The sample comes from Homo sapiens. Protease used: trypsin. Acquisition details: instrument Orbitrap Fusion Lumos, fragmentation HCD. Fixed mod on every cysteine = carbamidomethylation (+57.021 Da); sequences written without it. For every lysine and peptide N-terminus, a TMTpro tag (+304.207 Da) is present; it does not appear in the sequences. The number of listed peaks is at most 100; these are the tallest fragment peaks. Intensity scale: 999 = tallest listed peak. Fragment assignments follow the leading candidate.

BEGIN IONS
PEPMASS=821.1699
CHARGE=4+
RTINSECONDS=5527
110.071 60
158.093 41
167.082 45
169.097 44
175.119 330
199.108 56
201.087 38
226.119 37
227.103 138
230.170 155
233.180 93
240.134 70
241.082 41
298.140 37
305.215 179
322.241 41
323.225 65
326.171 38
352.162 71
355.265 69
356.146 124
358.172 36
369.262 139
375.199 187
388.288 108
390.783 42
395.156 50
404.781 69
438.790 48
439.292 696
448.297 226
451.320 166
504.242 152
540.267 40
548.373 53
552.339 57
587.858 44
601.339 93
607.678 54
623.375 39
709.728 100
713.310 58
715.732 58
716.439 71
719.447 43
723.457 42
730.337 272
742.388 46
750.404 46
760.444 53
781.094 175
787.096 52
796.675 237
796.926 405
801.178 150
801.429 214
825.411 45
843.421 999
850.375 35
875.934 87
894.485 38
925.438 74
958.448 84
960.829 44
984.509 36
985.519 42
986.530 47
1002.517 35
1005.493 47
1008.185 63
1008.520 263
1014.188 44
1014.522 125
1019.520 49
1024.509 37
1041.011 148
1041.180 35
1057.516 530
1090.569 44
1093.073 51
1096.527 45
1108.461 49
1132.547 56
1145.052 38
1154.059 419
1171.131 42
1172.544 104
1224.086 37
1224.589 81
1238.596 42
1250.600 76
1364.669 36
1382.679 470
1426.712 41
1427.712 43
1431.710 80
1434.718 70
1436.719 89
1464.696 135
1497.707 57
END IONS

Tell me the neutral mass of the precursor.
3280.650 Da. Working: subtract the proton mass 1.00728 from the m/z, then multiply by 4.

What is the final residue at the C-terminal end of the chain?
Arginine [R].

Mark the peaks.
* 175.12 = y1+ +R
* 375.20 = y3+ +AE
* 504.24 = y4+ +E
* 730.34 = y6+ +PE
* 843.42 = y7+ +L
* 958.45 = y8+ +D
* 1057.52 = y9+ +V
* 1172.54 = y10+ +D
* 1382.68 = y12+ +PI
* 1497.71 = y13+ +D
* 875.93 = y15++ +PR
* 1005.49 = y18++ +AST
* 1041.01 = y19++ +A
* 1154.06 = y21++ +PE
* 369.26 = b1++ +K
* 404.78 = b2++ +A
* 742.39 = b15+++
* 158.09 = y1-NH3+
* 358.17 = y3-NH3+
* 713.31 = y6-NH3+
* 825.41 = y7-H2O+
* 1364.67 = y12-H2O+
* 1096.53 = y20-H2O++
* 1145.05 = y21-H2O++
* 1224.09 = y23-H3PO4++
* 439.29 = b3-H3PO4++
* 552.34 = b5-H3PO4++
* 587.86 = b6-H3PO4++
* 623.38 = b7-H3PO4++
* 1171.13 = b17-H3PO4++
* 796.68 = p-H3PO4++++
* 199.11 = int. TP
* 201.09 = int. EA
* 227.10 = int. PE
* 298.14 = int. PEA
* 326.17 = int. DPI
* 356.15 = int. PEE
* 540.27 = int. PIDVD
* 305.22 = intact tag
* 796.93 = p-H3PO4++++ isotope
* 1224.59 = y23-H3PO4++ isotope

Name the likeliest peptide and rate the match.
KAS[+79.9663]PEAASTPRDPIDVDLPEEAER [99%]